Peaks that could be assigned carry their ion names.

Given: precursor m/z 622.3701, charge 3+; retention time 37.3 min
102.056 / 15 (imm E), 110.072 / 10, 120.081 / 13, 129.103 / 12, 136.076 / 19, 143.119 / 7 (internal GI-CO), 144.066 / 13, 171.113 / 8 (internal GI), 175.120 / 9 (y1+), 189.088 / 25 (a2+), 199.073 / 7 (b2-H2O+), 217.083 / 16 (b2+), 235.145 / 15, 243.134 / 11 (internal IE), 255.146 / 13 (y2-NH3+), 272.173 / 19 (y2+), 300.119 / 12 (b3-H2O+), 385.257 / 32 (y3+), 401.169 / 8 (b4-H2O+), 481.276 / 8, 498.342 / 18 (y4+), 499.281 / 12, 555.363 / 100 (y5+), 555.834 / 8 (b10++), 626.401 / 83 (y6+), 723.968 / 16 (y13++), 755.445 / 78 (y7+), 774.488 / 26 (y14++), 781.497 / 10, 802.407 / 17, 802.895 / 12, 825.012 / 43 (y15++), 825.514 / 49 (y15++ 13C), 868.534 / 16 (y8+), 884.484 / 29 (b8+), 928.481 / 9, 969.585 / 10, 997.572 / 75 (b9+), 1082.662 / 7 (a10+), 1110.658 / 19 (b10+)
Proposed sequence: DTTTVRPILIEAGILPR
Confidence: 99%
Chemical formula: C83H145N23O25; Calculated mass: 1864.0782 Da; Intensity explained: 83%; Bond coverage: 12 of 16; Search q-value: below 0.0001; Species: Nitratidesulfovibrio vulgaris

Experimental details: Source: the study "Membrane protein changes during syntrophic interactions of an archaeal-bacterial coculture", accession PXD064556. Species listed for the study: Nitratidesulfovibrio vulgaris str. Hildenborough and Methanococcus maripaludis S2. The sample: material: whole cells; medium: CCMA medium, anaerobic, 37 °C; time: stationary phase. The sample was digested using trypsin. Spectra were acquired by HCD fragmentation; the instrument was Orbitrap Exploris 480.